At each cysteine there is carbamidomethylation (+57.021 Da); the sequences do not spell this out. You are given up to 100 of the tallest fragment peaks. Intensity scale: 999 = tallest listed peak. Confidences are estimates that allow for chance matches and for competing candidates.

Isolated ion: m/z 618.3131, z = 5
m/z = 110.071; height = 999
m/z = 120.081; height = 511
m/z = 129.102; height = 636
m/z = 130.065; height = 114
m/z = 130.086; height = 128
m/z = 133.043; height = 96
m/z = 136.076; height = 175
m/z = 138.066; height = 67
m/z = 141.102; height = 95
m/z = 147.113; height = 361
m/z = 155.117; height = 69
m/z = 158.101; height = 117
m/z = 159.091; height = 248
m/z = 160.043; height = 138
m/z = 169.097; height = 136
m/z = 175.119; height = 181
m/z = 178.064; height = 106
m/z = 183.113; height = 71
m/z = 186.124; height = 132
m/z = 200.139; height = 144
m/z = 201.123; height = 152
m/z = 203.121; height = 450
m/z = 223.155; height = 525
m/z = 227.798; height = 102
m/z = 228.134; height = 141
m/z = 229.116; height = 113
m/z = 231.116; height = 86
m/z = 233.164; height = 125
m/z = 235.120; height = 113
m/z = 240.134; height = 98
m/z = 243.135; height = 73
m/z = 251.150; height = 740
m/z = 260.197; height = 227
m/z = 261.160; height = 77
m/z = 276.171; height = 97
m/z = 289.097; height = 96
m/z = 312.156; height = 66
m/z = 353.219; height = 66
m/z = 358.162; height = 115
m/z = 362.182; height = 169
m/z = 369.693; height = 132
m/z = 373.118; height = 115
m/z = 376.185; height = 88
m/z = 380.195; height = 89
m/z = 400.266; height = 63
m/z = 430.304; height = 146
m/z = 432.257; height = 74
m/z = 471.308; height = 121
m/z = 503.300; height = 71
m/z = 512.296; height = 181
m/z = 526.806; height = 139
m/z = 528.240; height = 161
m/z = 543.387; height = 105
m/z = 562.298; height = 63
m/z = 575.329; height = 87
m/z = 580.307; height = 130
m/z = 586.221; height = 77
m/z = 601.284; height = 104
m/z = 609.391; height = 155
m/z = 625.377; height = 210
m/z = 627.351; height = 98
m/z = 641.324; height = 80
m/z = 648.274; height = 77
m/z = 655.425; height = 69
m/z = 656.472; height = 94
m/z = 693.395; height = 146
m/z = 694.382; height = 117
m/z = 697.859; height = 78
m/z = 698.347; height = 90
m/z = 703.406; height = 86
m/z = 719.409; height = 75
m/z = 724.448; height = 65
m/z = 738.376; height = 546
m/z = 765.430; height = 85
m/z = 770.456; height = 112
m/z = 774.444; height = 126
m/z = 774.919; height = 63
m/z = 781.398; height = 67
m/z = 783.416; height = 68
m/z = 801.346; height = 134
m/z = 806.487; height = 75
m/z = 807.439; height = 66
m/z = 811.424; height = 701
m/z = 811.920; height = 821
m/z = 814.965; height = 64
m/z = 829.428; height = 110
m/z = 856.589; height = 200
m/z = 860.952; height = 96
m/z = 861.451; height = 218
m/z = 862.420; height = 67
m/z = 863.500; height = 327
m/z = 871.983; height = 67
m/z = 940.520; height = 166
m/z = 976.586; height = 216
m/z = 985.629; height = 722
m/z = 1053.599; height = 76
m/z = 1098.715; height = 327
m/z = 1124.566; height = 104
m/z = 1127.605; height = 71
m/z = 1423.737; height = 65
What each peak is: H immonium 110.071, F immonium 120.081, y1-H2O 129.102, y1-NH3 130.086, C(cam) immonium 133.043, y1 147.113, W immonium 159.091, b2 276.171, y5-H2O^2 312.156, int. VEE 358.162, int. LHE-H2O 362.182, y6^2 369.693, int. PDC 373.118, int. LHE 380.195, y4 528.240, y5 641.324, b5 648.274, y6 738.376, y13^2 829.428, y9 1124.566, y11 1423.737
Sequence: FKPDCVNVEEVLPHWLSWLPLHEDK
Certainty: fairly confident, 90%
Calculated mass: 3086.5324 Da | Precursor mass error: -1.1 ppm | Matched intensity: 28% | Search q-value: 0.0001 | Order not fixed by the main ion series: F1-K2, P3-C5, V6-L12, P13-H14, W15-L16, S17-L19, H22-D24

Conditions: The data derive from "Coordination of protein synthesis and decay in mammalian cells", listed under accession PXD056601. The sample analysed here came from Mus musculus. The digestion used trypsin. Spectra from Orbitrap Exploris 480, fragmentation method HCD.